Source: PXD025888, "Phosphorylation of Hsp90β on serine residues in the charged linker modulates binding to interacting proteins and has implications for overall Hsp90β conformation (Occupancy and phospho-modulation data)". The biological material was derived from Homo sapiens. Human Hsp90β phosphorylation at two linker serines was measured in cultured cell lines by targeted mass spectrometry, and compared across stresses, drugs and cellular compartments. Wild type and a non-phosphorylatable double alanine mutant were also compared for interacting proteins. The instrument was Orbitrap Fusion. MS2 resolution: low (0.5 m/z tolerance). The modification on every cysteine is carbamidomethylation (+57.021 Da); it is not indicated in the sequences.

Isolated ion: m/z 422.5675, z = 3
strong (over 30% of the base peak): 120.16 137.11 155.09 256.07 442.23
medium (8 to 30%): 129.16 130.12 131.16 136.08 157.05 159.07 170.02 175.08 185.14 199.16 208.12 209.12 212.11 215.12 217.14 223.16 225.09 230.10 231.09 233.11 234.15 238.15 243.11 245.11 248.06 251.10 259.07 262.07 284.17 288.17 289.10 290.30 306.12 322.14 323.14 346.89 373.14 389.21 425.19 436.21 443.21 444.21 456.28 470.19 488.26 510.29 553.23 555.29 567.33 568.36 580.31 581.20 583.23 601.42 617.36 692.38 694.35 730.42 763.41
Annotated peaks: imm. F at 120.16, y1-H2O at 137.11, y1 at 155.09, imm. W at 159.07, y2 at 256.07, y5(2+) at 346.89, b3 at 389.21, y3 at 442.23, y3 iso1 at 443.21, y4 at 555.29, y5 at 692.38, y6 at 763.41
Potential peptides:
1) IQFNAHIWTK[+8.0142] [99%]
Formula: C54[13C]6H88N14[15N]2O14
Precursor mass error: -0.1 ppm
Stretches of unproven order: I1-F3